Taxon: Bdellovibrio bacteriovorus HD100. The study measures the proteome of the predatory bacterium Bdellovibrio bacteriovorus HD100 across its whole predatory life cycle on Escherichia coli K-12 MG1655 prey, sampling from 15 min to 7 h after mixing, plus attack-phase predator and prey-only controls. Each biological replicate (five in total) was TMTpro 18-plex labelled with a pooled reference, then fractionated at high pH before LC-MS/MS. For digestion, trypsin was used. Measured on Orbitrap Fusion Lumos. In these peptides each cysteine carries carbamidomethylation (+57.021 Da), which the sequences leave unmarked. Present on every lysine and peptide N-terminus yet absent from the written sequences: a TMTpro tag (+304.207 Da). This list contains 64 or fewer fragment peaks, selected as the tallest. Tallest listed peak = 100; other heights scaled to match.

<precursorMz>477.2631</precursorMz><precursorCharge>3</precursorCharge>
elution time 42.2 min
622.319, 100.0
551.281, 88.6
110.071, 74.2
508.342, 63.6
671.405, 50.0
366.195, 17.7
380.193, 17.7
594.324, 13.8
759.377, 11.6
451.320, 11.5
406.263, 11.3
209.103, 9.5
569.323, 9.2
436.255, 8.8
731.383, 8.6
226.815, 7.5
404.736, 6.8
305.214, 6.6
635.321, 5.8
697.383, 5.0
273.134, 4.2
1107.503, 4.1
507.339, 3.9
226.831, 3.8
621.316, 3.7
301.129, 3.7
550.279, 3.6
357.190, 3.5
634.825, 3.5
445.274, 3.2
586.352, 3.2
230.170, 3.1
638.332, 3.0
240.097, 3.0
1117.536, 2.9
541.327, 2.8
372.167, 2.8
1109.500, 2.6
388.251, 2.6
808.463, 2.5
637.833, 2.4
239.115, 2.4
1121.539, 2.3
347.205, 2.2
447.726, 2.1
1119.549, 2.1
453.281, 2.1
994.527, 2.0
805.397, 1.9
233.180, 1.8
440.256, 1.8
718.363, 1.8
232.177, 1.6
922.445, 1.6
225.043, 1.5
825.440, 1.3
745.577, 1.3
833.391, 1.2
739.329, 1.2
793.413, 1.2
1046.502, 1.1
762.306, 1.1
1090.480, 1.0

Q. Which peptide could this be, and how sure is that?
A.
1) MDAHYGK (0.99)

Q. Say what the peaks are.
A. imm H 110.071; internal AH 209.103; internal HY-CO 273.134; internal HY 301.129; tag ion 305.214; internal AHY 372.167; b4 2+ 380.193; y4 2+ 404.736; b1 436.255; y5 2+ 440.256; y1 451.320; y2 508.342; b2 551.281; a3 594.324; b3 622.319; y3 671.405; a4 731.383; b4 759.377; y4 808.463; b5 922.445; y6 994.527